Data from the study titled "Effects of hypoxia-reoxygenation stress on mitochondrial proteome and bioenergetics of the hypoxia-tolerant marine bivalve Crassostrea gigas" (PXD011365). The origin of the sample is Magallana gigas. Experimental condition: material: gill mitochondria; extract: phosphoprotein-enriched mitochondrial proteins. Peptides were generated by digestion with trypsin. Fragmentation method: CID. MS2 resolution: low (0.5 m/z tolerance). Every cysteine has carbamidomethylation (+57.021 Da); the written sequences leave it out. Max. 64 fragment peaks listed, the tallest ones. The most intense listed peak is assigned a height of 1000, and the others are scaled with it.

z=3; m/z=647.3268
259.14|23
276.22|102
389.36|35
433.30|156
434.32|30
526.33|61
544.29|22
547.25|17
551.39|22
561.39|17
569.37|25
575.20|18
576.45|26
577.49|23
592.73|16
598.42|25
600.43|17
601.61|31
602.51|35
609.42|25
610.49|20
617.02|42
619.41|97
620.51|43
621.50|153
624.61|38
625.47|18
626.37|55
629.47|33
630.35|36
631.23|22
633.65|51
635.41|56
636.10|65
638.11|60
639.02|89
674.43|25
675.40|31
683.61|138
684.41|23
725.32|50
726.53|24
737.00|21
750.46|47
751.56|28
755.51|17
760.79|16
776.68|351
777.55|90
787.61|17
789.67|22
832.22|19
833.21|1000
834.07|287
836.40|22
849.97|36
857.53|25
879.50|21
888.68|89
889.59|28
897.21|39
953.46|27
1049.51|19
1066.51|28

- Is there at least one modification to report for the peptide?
  The answer is no.

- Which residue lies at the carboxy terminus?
  Lysine (K).

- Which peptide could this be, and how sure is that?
  FQLWYTIDRPTEGWK, 99%

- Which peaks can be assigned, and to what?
  833.21: y13^2 | 776.68: y12^2 | 683.61: y11^2 | 276.22: b2 | 888.68: b14-H2O^2 or y14-NH3^2 | 389.36: b3 | 259.14: b2-NH3 | 551.39: y9^2

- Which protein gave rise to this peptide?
  NADH-cytochrome b5 reductase (A0A8W8MU76), residues 239 to 253; it is shared, with other genes numbering 4.

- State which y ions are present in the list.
  y9, y11, y12 and y13.

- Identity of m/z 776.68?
  You are looking at y12^2 at m/z 776.68, which corresponds to the last 12 residues (WYTIDRPTEGWK), charge 2+.

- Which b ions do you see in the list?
  b2 and b3.